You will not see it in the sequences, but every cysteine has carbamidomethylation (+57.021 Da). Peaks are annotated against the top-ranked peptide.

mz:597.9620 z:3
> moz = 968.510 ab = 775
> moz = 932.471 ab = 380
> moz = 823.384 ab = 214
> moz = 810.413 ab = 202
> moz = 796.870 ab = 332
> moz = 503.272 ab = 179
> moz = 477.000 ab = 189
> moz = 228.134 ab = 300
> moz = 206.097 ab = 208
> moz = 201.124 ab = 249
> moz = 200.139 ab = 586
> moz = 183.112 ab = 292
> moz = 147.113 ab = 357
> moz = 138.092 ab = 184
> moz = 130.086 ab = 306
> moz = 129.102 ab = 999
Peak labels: 129.102 y1-H2O | 130.086 y1-NH3 | 147.113 y1 | 183.112 b2-NH3 | 200.139 b2 | 228.134 internal LN | 796.870 y14^2 | 823.384 b15^2 | 932.471 y8
Proposed peptide: KASMGTHFSELNDNLK (prob. 60%); or something unlisted (prob. 40%)
Observed mass: 1790.864 Da

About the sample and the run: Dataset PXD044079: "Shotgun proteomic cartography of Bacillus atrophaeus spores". The sample was taken from Bacillus atrophaeus ATCC 9372. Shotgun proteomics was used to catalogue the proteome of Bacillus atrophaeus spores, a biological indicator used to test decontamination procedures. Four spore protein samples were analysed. Experimental condition: strain: ATCC 9372; material: spores; extract: SDS-PAGE single band, trypsin digest. The digest was prepared with trypsin. Run on Q Exactive HF.